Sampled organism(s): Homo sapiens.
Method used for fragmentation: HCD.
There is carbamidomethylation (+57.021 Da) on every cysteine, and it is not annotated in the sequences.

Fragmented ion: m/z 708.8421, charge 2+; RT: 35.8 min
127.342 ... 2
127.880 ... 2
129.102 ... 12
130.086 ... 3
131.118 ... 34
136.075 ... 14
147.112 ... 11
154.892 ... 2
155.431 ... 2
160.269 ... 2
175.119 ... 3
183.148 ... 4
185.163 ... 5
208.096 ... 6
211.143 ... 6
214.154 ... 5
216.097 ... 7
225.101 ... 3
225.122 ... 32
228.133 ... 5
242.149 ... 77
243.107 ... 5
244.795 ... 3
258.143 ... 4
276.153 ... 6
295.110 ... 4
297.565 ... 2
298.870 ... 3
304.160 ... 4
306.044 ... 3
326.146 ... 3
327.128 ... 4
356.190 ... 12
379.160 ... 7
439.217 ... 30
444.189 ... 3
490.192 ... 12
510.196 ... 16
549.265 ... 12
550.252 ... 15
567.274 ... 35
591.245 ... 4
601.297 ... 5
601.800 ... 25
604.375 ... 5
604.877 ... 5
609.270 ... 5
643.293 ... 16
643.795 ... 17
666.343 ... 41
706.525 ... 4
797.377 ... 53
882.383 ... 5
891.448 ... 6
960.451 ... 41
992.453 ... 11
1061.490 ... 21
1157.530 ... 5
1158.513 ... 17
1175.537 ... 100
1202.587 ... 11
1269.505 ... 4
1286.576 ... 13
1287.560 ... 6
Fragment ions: y1-H2O 129.102 | y1-NH3 130.086 | Imm-Y 136.075 | y1 147.112 | a2 214.154 | int(NT) 216.097 | b2-NH3 225.122 | int(VQ) 228.133 | b2 242.149 | int(QN) 243.107 | y2-H2O 258.143 | y2 276.153 | int(YM) 295.110 | b3 356.190 | int(NTY) 379.160 | y3 439.217 | int(NTYM) 510.196 | y4-H2O 549.265 | y4-NH3 550.252 | y4 567.274 | y10-H2O^2 643.293 | y10-NH3^2 643.795 | y5 666.343 | y6 797.377 | y7 960.451 | y8 1061.490 | y9-H2O 1157.530 | y9-NH3 1158.513 | y9 1175.537 | y10-NH3 1286.576
Leading candidate: IQNTYMVQYEK
Match probability: 0.99
Close rivals: -
Formula: C63H97N15O20S; Calculated mass: 1415.6755 Da; Precursor mass error: -4.1 ppm; Share of listed intensity explained: 76%; Bonds covered: 9 of 10; Protein: MORC family CW-type zinc finger protein 1 (MORC1, Q86VD1); Position in protein: 869-879; Organism: Homo sapiens; Neutral mass: 1415.670 Da; Order taken from the database: I1-Q2